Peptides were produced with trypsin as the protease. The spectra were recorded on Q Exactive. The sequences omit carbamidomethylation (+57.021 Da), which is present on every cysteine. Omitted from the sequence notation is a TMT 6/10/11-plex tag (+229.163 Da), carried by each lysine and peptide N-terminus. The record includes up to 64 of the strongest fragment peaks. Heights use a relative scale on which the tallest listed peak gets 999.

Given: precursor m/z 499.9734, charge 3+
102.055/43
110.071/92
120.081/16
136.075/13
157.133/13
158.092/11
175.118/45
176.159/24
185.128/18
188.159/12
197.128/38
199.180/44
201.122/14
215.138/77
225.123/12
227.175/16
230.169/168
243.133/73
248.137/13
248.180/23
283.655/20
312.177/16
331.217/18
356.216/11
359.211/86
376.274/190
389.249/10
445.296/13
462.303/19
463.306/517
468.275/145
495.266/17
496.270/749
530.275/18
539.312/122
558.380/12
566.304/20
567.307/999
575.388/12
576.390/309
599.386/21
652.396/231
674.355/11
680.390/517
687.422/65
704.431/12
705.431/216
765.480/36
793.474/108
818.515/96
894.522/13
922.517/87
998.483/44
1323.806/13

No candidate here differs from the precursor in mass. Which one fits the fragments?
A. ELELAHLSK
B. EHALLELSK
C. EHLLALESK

Option B, EHALLELSK. Count of matched b and y ions: 5 for A, 11 for B and 6 for C.

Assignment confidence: high, 99%
Assignments: y1 376.274, y2 463.306, y3 576.390, y4 705.431, y5 818.515, b1 359.211, b2 496.270, b3 567.307, b4 680.390, b5 793.474, b6 922.517, y2-H2O 445.296, y3-H2O 558.380, y4-H2O 687.422, a1 331.217, a2 468.275, a3 539.312, a4 652.396, a5 765.480, a6 894.522, internal AL-CO 157.133, internal AL 185.128, internal LL-CO 199.180, internal LS 201.122, internal LE-CO 215.138, internal LE-H2O 225.123, internal LL 227.175, internal LE 243.133, internal LLE 356.216, immonium E 102.055, immonium H 110.071, tag ion 230.169